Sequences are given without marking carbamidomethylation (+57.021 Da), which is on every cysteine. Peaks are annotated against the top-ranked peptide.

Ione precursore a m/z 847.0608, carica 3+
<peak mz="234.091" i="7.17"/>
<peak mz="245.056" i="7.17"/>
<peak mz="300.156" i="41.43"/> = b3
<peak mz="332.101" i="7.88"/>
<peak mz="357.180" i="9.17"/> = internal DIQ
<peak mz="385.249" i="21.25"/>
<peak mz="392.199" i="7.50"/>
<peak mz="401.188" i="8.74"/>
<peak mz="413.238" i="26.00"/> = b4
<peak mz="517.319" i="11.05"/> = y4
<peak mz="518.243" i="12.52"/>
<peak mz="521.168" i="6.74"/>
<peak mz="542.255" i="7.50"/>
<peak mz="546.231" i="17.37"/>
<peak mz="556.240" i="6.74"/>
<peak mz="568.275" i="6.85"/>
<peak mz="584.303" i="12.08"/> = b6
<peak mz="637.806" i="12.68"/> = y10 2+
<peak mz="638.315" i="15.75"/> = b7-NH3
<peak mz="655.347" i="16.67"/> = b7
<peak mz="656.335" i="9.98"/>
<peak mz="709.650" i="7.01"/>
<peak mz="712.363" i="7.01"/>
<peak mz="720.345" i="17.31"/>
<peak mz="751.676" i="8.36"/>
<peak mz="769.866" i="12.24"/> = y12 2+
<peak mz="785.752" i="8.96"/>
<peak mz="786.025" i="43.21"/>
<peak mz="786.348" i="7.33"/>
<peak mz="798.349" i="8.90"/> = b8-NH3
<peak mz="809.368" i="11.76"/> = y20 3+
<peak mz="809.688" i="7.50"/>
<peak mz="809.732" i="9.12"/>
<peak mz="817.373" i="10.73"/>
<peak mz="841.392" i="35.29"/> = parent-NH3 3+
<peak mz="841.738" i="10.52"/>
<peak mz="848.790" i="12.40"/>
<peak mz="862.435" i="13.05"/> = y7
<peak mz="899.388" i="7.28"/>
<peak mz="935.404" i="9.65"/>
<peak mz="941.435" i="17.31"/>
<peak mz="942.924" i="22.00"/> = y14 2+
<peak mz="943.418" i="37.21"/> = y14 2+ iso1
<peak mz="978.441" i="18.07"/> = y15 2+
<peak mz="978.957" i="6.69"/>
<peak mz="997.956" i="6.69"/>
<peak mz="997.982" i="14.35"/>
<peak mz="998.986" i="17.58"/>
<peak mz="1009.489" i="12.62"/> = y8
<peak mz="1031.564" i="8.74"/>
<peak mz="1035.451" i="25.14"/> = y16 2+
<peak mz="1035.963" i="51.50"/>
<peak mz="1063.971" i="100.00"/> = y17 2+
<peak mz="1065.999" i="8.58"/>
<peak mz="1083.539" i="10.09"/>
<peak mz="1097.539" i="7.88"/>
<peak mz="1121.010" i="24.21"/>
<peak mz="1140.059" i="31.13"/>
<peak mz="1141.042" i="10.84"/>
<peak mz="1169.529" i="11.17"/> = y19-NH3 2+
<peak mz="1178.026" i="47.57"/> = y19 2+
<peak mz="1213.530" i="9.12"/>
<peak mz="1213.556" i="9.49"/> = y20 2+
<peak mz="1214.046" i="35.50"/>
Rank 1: IADLGNACWTYQHFTEDIQTR
Certainty: firm, 99%
Molecular formula: C111H163N31O36S
Monoisotopic mass: 2538.1598 Da
Share of listed intensity explained: 48%
Bonds covered: 12 of 20
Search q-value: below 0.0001
Observed mass: 2538.161 Da
Order taken from the database: C8-W9, T10-Y11, Q12-H13, T15-D17, I18-R21

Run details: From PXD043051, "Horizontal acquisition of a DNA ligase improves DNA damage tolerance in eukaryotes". organism=Adineta vaga. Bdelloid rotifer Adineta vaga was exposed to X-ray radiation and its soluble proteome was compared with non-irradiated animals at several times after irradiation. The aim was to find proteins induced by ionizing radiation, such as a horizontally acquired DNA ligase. Conditions of this sample: material: whole animal soluble protein extract. Protein cleavage by trypsin. The instrument was timsTOF Pro.